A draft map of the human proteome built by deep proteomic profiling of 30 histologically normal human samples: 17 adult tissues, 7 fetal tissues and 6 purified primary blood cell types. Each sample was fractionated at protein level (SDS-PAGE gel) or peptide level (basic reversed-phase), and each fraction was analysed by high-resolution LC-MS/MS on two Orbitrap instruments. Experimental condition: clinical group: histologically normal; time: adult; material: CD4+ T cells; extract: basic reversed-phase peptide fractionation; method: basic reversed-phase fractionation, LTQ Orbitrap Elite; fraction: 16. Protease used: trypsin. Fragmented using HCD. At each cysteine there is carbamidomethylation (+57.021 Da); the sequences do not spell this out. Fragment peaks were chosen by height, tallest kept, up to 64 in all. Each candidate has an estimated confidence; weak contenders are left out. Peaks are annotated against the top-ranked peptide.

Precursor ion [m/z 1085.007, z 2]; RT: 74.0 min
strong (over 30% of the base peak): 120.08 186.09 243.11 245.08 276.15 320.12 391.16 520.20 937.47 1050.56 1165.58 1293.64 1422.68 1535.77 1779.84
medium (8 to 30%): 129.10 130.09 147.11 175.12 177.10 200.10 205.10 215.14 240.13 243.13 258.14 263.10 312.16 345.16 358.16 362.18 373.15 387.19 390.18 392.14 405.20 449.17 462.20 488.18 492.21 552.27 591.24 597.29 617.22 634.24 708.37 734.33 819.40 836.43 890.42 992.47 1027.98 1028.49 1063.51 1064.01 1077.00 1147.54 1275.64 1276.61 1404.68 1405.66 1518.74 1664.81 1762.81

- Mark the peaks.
  147.11	y1+
276.15	y2+
405.20	y3+
552.27	y4+
708.37	y5+
836.43	y6+
937.47	y7+
1050.56	y8+
1165.58	y9+
1293.64	y10+
1422.68	y11+
1535.77	y12+
1664.81	y13+
1779.84	y14+
890.42	y14++
992.47	y16++
1027.98	y17++
186.09	b2+
243.11	b3+
390.18	b4+
634.24	b6+
129.10	y1-H2O+
130.09	y1-NH3+
258.14	y2-H2O+
387.19	y3-H2O+
819.40	y6-NH3+
1275.64	y10-H2O+
1276.61	y10-NH3+
1404.68	y11-H2O+
1405.66	y11-NH3+
1518.74	y12-NH3+
1762.81	y14-NH3+
362.18	a4+
177.10	internal-GF-CO
205.10	internal-GF
215.14	internal-LT
243.13	internal-EI
245.08	internal-DE
263.10	internal-FD
320.12	internal-GFD
358.16	internal-DEI
391.16	internal-AGFD
392.14	internal-FDE
449.17	internal-GFDE
120.08	imm. F

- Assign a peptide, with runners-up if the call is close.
  1) [+43.0058]-AAGFDEIEQDLTQRFEEK | 0.99

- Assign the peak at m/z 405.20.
  Peak m/z 405.20 -> y3+: the last 3 residues (EEK), charge 1+.